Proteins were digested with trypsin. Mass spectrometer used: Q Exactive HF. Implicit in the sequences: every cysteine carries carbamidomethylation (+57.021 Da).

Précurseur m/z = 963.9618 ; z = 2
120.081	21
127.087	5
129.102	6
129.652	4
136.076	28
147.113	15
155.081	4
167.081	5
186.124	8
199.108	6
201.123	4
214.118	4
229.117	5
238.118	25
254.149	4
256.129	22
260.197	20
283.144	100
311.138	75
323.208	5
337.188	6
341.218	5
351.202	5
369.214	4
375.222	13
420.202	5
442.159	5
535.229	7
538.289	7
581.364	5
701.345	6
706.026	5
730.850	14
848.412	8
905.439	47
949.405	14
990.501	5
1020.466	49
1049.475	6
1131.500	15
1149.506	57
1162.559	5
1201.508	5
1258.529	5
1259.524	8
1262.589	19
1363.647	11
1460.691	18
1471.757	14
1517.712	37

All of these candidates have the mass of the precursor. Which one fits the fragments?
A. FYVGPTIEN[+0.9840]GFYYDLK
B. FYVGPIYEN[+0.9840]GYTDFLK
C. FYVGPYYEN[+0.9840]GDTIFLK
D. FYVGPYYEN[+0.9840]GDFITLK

Answer: A, FYVGPTIEN[+0.9840]GFYYDLK. The matched b and y ions number 15 for A, 7 for B, 7 for C and 7 for D.

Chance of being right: 0.99
Peaks accounted for: 283.144 = a2 | 311.138 = b2 | 1149.506 = y9 | 1020.466 = y8 | 905.439 = y7 | 1517.712 = y13 | 136.076 = imm. Y | 238.118 = int GPT-H2O | 256.129 = int GPT | 120.081 = imm. F | 260.197 = y2 | 1262.589 = y10 | 1460.691 = y12 | 147.113 = y1 | 1131.500 = y9-H2O | 730.850 = y12 2+ | 375.222 = y3 | 1363.647 = y11 | 848.412 = y6 | 538.289 = y4 | 199.108 = int PT | 129.102 = y1-H2O | 701.345 = y5 | 127.087 = int GP-CO | 229.117 = int DL | 442.159 = int YYD | 201.123 = int DL-CO | 369.214 = int GPTI | 254.149 = int VGP | 155.081 = int GP